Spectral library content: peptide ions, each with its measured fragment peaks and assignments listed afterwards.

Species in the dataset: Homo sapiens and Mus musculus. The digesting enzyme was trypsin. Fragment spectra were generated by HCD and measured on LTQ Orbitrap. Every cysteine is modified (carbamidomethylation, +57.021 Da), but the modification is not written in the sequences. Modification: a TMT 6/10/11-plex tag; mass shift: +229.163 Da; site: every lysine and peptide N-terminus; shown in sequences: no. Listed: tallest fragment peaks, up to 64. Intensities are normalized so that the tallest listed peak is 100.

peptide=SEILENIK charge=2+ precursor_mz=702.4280
110.0709	10
120.0804	8
136.0753	5
173.1490	7
175.1183	8
175.1555	4
176.1591	6
176.1653	3
178.3496	13
186.1522	7
188.1590	8
217.0811	3
227.0656	2
230.1695	100 whole tag
230.1756	7
243.1332	5 EI internal
248.1800	14
289.2065	9 a1
315.2585	3
316.1132	6
317.2017	18 b1
343.2536	3
357.1760	5 LEN internal
365.6892	4
376.2755	58 y1
386.2594	3
418.2498	20 a2
428.2333	3 b2-18
446.2446	78 b2
488.3018	2
489.3597	19 y2
528.7943	6
529.0449	6
531.3340	19 a3
559.3284	53 b3
586.3741	4 y3-17
586.4124	3
603.4022	26 y3
644.4174	7 a4
672.4125	37 b4
693.4223	6 p-18^2+
693.9152	8 p-17^2+
714.4347	4 y4-18
730.3714	3
732.4448	25 y4
773.4595	9 a5
801.4545	50 b5
845.5284	28 y5
870.4744	3
887.5021	9 a6
897.4868	3 b6-18
915.4978	48 b6
916.4868	7
958.6124	13 y6
1000.5860	6 a7
1028.5815	15 b7
1046.5918	6
1087.6558	7 y7
1174.6874	11
1228.7031	7
1231.7089	6
1245.7258	27
1246.7211	28
1248.7313	20
Confidence: firm, 99%

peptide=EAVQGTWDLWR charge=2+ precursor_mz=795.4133
132.0805	5
141.1021	8
158.0920	13 y1-17
159.0914	68 immonium W
175.1186	74 y1
178.3459	14
178.3525	9
186.1526	6
187.0863	5
188.1592	6
198.0869	5
229.1080	5
230.1698	59 whole tag
230.1757	7
272.1752	7 LW-28 internal
285.0864	8
288.1009	6
299.1497	11
300.1703	8 LW internal
302.1131	16 WD internal
327.1445	17
331.2179	29 a1
344.1712	29 y2-17
359.2130	53 b1
361.1976	17 y2
376.2753	13
402.2554	18 a2
403.1605	7 TWD internal
430.2503	67 b2
457.2552	7 y3-17
460.1819	7 GTWD internal
474.2814	100 y3
501.3236	18 a3
529.3185	50 b3
546.3448	6
570.2294	7
571.2137	5
572.2814	7 y4-17
588.2395	6
589.3078	9 y4
605.3809	5
629.3819	7 a4
657.3764	35 b4
714.3978	23 b5
771.4196	6
775.3867	7 y5
787.4510	11 a6
797.4345	12 b6-18
815.4449	28 b6
854.4985	5
933.4551	19 y7
987.4938	5
1044.4877	10 y8-17
1061.5125	12 y8
1116.5502	60 b8
1160.5809	13 y9
1229.6333	7 b9
1231.6177	29 y10
1360.6588	11
1414.6729	6
1417.6858	5
1431.6953	39
1434.7052	17
1435.7026	30
Confidence: firm, 99%

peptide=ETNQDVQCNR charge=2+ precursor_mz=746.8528
112.0868	6 immonium R-17
133.0428	6 immonium C(cam)
158.0921	10 y1-17
175.1186	29 y1
178.3501	9
186.1526	5
188.1592	6
210.0248	5
216.0974	4 TN internal
228.1338	4 VQ internal
230.1698	48 whole tag
244.0923	5 QD internal
255.1082	7
272.0695	7
272.1348	13 y2-17
275.0803	6 CN internal
289.0960	4 QC internal
289.1614	7 y2
331.2176	23 a1
358.1353	4 NQD internal
359.2126	34 b1
376.2758	5
415.1386	7
432.1653	12 y3-17
432.2652	6 a2
442.1559	4
449.1920	8 y3
459.1826	7 TNQD internal
460.2604	13 b2
542.2134	4
543.1973	4
546.3079	5 a3
560.2234	7 y4-17
574.3029	17 b3
577.2500	9 y4
591.3293	6
659.2914	5 y5-17
674.3661	7 a4
676.3177	66 y5
686.3035	4
702.3607	12 b4
729.3605	19
738.3406	6 p-17^2+
774.3180	4 y6-17
791.3452	9 y6
799.3761	4 b5-18
800.3614	9 b5-17
817.3875	100 b5
888.4612	5 a6
916.4559	14 b6
919.4028	5 y7
933.4825	4
1016.4196	4 y8-17
1033.4454	8 y8
1044.5137	9 b7
1117.4667	4 y9-17
1134.4924	20 y9
1263.5348	6
1317.5500	6
1318.5503	7
1320.5581	5
1334.5719	14
1335.5715	26
1337.5804	18
Confidence: firm, 99%

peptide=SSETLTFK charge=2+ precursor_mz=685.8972
110.0711	8
120.0806	4 immonium F
136.0755	7
159.0914	37
173.1492	6
175.1186	7
175.1558	3
176.1592	5
178.3471	18
178.3536	3
186.1526	8
188.1593	9
216.0499	3
230.1698	100 whole tag
248.1803	14
289.2068	10 a1
291.6631	5
317.2018	17 b1
376.2392	5 a2
376.2755	52 y1
404.2340	9 b2
413.1448	9
441.1402	3
447.3128	3
491.3017	3
505.2813	13 a3
515.2657	3 b3-18
523.3436	23 y2
533.2763	27 b3
578.3335	4
582.3177	3
590.2971	6
601.3865	4
606.3285	10 a4
616.3127	6 b4-18
624.3907	25 y3
634.3232	36 b4
635.3551	12
663.8857	5
676.8933	7 p-18^2+
719.4119	12 a5
729.3961	5 b5-18
737.4741	12 y4
747.4070	23 b5
804.4280	5
820.4580	5 a6
830.4445	12 b6-18
838.5212	12 y5
848.4535	19 b6
855.4382	4
912.4597	7
967.5274	3 a7
977.5110	5 b7-18
995.5208	6 b7
1013.5327	4
1054.5952	7 y7
1141.6259	10
1194.6555	3
1195.6494	4
1198.6533	4
1212.6648	13
1213.6627	21
1215.6727	16
1216.6699	18
Confidence: firm, 99%

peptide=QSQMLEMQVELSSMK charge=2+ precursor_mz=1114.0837
110.0712	6
136.0756	13
138.0548	9
155.0814	35
173.1494	6
175.1187	8
176.1593	5
178.3465	20
178.3531	6
185.0918	5
186.1528	6
188.1593	7
201.1230	8
216.0976	8
221.0919	6
230.1699	100 whole tag
240.1704	9
242.1132	16
247.1965	5
248.1804	8
258.1446	6
260.1061	6
268.1652	31
269.1129	13
278.1132	16
311.1711	6
327.2024	15
330.2336	17 a1
337.1866	16
343.2545	11
347.1370	5 SQM internal
355.1973	20
358.2285	28 b1
363.2024	7
376.2755	35 y1
417.2659	5 a2
445.2604	16 b2
462.2868	6
483.3500	12
507.3161	9 y2
518.2603	10
536.2707	38
545.3233	12 a3
555.3073	6 b3-18
573.3182	37 b3
594.3474	13 y3
609.4006	6
676.3638	11 a4
681.3790	16 y4
704.3584	31 b4
789.4475	5 a5
794.4626	10 y5
817.4426	19 b5
918.4907	5 a6
923.5051	8 y6
946.4847	30 b6
1022.5725	5 y7
1023.5763	6 y7 iso1
1077.5238	10 b7
1095.5536	5
1205.5811	10 b8
1206.5846	12 b8 iso1
1305.6543	5
1434.6923	6
Confidence: firm, 99%